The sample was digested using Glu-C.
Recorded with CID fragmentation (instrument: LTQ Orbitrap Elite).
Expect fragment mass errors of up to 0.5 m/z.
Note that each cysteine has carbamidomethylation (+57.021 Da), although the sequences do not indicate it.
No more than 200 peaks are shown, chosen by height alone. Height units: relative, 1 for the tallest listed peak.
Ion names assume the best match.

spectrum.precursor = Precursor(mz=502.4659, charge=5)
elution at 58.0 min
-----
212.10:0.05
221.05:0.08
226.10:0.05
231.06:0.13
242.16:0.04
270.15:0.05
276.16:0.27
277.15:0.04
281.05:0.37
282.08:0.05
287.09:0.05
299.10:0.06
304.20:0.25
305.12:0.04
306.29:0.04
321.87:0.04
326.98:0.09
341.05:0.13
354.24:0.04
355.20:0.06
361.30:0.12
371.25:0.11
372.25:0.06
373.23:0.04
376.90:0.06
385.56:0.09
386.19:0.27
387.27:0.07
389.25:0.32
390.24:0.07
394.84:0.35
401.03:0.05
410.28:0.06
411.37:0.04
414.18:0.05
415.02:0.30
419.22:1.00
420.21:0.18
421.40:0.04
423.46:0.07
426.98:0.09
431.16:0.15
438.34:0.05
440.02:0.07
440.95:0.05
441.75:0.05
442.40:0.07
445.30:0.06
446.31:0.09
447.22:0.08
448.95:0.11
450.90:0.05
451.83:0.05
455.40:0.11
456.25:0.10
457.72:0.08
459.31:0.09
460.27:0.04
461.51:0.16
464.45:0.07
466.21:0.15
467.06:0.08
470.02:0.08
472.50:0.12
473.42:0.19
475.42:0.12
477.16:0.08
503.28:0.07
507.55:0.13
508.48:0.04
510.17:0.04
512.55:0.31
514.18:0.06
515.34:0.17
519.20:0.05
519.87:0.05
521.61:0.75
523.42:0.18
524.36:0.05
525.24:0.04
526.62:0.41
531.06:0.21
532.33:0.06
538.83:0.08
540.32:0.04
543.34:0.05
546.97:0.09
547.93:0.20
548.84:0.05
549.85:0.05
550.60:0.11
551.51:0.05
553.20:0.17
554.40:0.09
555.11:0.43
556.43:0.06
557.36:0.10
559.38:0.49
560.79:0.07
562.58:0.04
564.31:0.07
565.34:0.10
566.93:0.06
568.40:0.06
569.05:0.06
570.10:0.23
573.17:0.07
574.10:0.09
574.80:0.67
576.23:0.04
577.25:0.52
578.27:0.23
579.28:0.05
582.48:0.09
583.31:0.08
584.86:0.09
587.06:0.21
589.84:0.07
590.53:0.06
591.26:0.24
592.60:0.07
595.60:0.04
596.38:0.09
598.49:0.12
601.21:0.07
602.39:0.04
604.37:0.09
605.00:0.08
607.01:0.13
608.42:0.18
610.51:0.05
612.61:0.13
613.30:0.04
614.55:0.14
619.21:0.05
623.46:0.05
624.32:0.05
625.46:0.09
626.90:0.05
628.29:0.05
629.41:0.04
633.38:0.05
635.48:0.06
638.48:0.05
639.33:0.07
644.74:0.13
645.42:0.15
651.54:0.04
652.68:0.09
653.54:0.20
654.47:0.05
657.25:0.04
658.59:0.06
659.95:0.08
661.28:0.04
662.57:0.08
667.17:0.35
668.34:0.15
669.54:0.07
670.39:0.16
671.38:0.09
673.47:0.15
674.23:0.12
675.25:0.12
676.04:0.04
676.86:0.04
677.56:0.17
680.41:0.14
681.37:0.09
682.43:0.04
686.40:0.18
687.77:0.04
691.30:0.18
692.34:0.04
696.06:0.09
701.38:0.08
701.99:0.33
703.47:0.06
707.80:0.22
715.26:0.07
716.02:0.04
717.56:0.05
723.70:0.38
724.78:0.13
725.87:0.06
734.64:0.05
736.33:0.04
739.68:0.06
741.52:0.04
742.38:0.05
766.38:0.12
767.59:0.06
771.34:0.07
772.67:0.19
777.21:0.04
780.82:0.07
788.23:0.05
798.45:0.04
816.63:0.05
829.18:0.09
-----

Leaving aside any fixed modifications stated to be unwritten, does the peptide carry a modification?
Modifications to report: none.

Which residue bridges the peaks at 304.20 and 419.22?
Peak-to-peak difference 115.02; matches aspartate (D), residue mass 115.03.

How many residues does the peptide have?
22 residues.

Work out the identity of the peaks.
276.16	b2
304.20	y2
361.30	a3
371.25	b3-H2O
389.25	b3
390.24	b3 iso1
394.84	y7++
419.22	y3
420.21	y3 iso1
521.61	b9++
557.36	b5
577.25	y5
578.27	y5 iso1
670.39	b6
671.38	b6 iso1
691.30	y6
692.34	y6 iso1

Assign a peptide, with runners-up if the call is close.
FKLPAIKNEPPKHYGPNSADRE (very strong)

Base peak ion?
Peak at m/z 419.22, assigned y3: the last 3 residues (DRE), charge 1+.

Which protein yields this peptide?
Probable delta-1-pyrroline-5-carboxylate dehydrogenase (SPBC24C6.04, O74766), residues 7 to 28.